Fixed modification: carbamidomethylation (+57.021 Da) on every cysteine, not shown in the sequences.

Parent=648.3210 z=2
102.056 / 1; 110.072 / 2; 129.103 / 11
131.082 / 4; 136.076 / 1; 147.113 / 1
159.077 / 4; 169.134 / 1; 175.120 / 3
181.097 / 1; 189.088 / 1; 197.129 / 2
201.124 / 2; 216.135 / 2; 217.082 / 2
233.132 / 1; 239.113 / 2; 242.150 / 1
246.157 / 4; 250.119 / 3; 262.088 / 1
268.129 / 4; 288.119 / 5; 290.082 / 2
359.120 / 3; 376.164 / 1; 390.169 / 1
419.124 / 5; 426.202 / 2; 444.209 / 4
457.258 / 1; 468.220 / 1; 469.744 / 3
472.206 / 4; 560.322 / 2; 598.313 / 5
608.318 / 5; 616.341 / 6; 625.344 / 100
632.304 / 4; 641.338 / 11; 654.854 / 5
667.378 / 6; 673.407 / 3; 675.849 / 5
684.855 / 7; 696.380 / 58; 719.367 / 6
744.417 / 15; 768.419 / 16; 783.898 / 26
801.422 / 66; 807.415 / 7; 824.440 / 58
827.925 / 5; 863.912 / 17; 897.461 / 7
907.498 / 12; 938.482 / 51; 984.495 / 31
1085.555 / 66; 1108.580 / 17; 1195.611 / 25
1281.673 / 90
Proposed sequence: GADDLQAPAGPQR, firm, 99%
Theoretical neutral mass: 1294.6266 Da; Error: +0.7 ppm; Protein match: Replication factor-a protein 1 (Rpa1) subfamily protein (BN1205_061220, V4Z6E7); Position in protein: 417-429; Observed mass: 1294.627 Da; Order taken from the database: G1-D4, P8-A9, G10-Q12
Labelled peaks:
102.056 / 1 (n/a); 110.072 / 2 (n/a); 129.103 / 11 (n/a)
131.082 / 4 (n/a); 136.076 / 1 (n/a); 147.113 / 1 (n/a)
159.077 / 4 (n/a); 169.134 / 1 (n/a); 175.120 / 3 (y1)
181.097 / 1 (n/a); 189.088 / 1 (n/a); 197.129 / 2 (n/a)
201.124 / 2 (n/a); 216.135 / 2 (n/a); 217.082 / 2 (n/a)
233.132 / 1 (n/a); 239.113 / 2 (n/a); 242.150 / 1 (n/a)
246.157 / 4 (n/a); 250.119 / 3 (n/a); 262.088 / 1 (n/a)
268.129 / 4 (n/a); 288.119 / 5 (n/a); 290.082 / 2 (n/a)
359.120 / 3 (b4); 376.164 / 1 (n/a); 390.169 / 1 (n/a)
419.124 / 5 (n/a); 426.202 / 2 (n/a); 444.209 / 4 (a5)
457.258 / 1 (y4); 468.220 / 1 (n/a); 469.744 / 3 (n/a)
472.206 / 4 (b5); 560.322 / 2 (n/a); 598.313 / 5 (n/a)
608.318 / 5 (y6-17); 616.341 / 6 (n/a); 625.344 / 100 (y6)
632.304 / 4 (n/a); 641.338 / 11 (n/a); 654.854 / 5 (n/a)
667.378 / 6 (n/a); 673.407 / 3 (n/a); 675.849 / 5 (n/a)
684.855 / 7 (n/a); 696.380 / 58 (y7); 719.367 / 6 (n/a)
744.417 / 15 (n/a); 768.419 / 16 (n/a); 783.898 / 26 (n/a)
801.422 / 66 (n/a); 807.415 / 7 (y8-17); 824.440 / 58 (y8)
827.925 / 5 (n/a); 863.912 / 17 (n/a); 897.461 / 7 (n/a)
907.498 / 12 (n/a); 938.482 / 51 (n/a); 984.495 / 31 (n/a)
1085.555 / 66 (n/a); 1108.580 / 17 (n/a); 1195.611 / 25 (n/a)
1281.673 / 90 (n/a)

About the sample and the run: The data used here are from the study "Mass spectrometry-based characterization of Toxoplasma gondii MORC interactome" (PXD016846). The study covers Toxoplasma gondii RH and Toxoplasma gondii PRU. Sample conditions: genotype: HA-Flag-tagged MORC, ku80 knockout; material: parasite cell extract, affinity purified eluate gel band; treatment: anti-FLAG pull-down of MORC. Digestion: trypsin.